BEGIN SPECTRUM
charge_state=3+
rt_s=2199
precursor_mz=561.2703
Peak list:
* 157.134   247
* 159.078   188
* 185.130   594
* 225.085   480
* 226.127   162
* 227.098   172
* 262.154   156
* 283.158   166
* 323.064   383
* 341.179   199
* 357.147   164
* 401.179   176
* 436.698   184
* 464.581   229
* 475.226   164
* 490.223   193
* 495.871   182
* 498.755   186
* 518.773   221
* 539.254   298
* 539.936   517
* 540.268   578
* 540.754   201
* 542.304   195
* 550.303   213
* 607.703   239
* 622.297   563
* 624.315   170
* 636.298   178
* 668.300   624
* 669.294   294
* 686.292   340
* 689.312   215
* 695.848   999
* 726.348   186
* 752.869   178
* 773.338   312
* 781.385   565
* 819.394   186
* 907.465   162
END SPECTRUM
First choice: [Acetyl]-M[Oxidation]RPQDSKLENYSR
Confidence: almost certain, 99%
PTMs: acetylation on the N-terminus and oxidation on M1
Share of listed intensity explained: 35%
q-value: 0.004
Source protein: DNA/RNA-binding protein Alba-like domain-containing protein (CHLRE_09g409500v5, A0A2K3DFH7)
Species: Chlamydomonas reinhardtii
Observed mass: 1680.789 Da
Stretches of unproven order: M1-D5, N10-Y11, S12-R13
Assignments: 262.154 [y(2)], 498.755 [y(8)++], 539.254 [y(4)], 539.936 [precursor-CH4SO+++], 540.268 [precursor-CH4SO+++ isotope], 622.297 [b(5)-CH4SO], 668.300 [y(5)], 686.292 [b(5)], 773.338 [b(6)], 781.385 [y(6)]

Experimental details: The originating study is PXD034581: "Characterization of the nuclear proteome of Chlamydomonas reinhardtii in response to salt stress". Taxon: Chlamydomonas reinhardtii. Sample details: strain: CC-503 cw92 mt+; material: cells; extract: nuclear proteins; medium: TAP medium; time: 24 h. Enzyme used for proteolysis: trypsin. Acquisition instrument: maXis.